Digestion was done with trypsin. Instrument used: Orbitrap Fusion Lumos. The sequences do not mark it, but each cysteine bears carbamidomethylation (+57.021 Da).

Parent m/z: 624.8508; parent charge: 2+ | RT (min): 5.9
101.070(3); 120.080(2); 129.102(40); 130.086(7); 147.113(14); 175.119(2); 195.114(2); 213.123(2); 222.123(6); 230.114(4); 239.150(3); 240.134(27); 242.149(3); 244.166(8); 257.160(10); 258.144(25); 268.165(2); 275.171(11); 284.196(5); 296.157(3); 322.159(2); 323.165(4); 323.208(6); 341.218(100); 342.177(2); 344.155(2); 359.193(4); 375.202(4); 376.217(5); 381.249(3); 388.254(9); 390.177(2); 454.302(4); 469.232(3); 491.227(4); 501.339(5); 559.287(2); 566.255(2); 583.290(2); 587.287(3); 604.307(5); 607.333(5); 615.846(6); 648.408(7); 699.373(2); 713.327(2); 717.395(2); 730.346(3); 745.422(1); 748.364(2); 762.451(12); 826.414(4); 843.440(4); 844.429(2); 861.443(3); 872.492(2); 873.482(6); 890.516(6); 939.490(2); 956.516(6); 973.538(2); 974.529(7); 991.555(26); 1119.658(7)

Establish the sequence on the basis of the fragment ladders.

Converting the precursor at m/z 624.8508 (2+) to neutral mass gives 1247.687 Da.

y ladder from the C-terminus, baseline water + proton = 19.018:
y1 147.113: +128.095 = K
y2 275.171: +128.058 = Q
y3 388.254: +113.083 = L/I
y4 501.339: +113.085 = L/I
y5 648.408: +147.069 = F
y6 762.451: +114.043 = N
y7 890.516: +128.065 = Q
y8 991.555: +101.039 = T
y9 1119.658: +128.103 = K
The gap from the last y ion to the whole peptide (MH+) is 129.04, which corresponds to E

b ions in order from the N-terminus, measured from a proton (1.007):
b2 258.144: +257.137 = perhaps E + K, or R + T (order unknown)
b3 359.193: +101.049 = T
b? 748.364: +389.171 = a gap of unknown composition
b? 861.443: +113.079 = L/I
b? 974.529: +113.086 = L/I
Taking water and the last b ion from MH+ leaves 256.15 = perhaps K + Q (order unknown)

Sequence matched: EKTQNFLIQK (theoretical mass 1247.687 Da). The ladders do not distinguish L from I.

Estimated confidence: firm, 99%
Peak assignments: y1-H2O = 129.10, b2-H2O = 240.13, y8 = 991.56, b2 = 258.14, y1 = 147.11, y6 = 762.45, y2 = 275.17, y2-H2O = 257.16, y3 = 388.25, y1-NH3 = 130.09, y5 = 648.41, y9 = 1119.66, b8 = 974.53, y7 = 890.52, precursor-H2O^2 = 615.85, y7-NH3 = 873.48, b8-H2O = 956.52, y4 = 501.34, b7-H2O = 843.44, b3 = 359.19, int NFL = 375.20, int TQNF = 491.23, int TQ = 230.11, immonium Q = 101.07, b6-H2O = 730.35, int IQ = 242.15, b7 = 861.44, y8-H2O = 973.54, int QNF = 390.18, b6 = 748.36, int TQN = 344.16, immonium F = 120.08, y6-NH3 = 745.42